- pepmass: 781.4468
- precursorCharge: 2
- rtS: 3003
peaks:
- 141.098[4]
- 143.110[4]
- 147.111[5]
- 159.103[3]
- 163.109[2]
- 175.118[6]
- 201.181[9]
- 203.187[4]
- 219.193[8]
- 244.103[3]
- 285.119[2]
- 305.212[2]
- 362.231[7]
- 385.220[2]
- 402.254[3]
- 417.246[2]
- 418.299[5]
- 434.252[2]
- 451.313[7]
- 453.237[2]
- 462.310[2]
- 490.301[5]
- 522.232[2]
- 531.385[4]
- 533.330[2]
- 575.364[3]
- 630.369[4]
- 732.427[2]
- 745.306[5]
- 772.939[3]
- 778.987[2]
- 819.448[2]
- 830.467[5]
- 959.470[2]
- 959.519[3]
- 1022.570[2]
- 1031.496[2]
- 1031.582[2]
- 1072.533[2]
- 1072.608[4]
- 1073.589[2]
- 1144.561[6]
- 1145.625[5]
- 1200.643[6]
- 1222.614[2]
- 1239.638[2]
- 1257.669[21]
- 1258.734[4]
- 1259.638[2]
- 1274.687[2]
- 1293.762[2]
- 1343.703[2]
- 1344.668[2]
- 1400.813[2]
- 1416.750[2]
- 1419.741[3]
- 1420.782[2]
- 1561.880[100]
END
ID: [+304.2054]-GQLESIVENIR, confident
Modifications: an iTRAQ 8-plex tag on the N-terminus; Molecular formula: C60[13C]7H116N19[15N]O22; Calculated mass: 1560.8778 Da; Precursor error: +0.8 ppm; Cleavages seen: 9 of 10; Organism: Homo sapiens; Precursor neutral mass: 1560.879 Da
Peak labels: 175.118: y1, 305.212: whole tag, 362.231: b1, 385.220: y3-NH3, 402.254: y3, 490.301: b2, 630.369: y5, 732.427: b4, 772.939: precursor-NH3^2, 819.448: b5, 830.467: y7, 959.519: y8, 1072.608: y9, 1200.643: y10, 1257.669: b9-NH3, 1274.687: b9, 1561.880: precursor

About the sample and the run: Sampled organism(s): Homo sapiens. Experimental condition: strain: Calu-3; material: cells. The proteins had been digested by trypsin. The measurements were made on TripleTOF 5600.